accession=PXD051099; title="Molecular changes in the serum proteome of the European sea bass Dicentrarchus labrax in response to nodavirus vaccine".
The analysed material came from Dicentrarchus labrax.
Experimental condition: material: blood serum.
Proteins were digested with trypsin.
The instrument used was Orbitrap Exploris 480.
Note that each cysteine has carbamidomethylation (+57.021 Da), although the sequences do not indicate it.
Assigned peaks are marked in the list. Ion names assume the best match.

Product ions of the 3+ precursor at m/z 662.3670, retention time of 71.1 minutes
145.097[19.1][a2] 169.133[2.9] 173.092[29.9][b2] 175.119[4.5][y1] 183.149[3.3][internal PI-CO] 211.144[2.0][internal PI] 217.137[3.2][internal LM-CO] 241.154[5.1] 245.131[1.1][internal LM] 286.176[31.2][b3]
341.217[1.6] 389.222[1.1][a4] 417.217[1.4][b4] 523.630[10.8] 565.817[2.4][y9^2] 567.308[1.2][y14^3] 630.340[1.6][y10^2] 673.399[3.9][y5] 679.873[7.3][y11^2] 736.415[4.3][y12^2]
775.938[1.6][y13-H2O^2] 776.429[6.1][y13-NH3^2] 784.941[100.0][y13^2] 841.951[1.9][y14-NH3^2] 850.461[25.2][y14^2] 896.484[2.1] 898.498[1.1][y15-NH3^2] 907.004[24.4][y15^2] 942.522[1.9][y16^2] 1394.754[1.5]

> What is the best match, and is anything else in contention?
1) TALMPIVESVRDKLQER: secure, 99%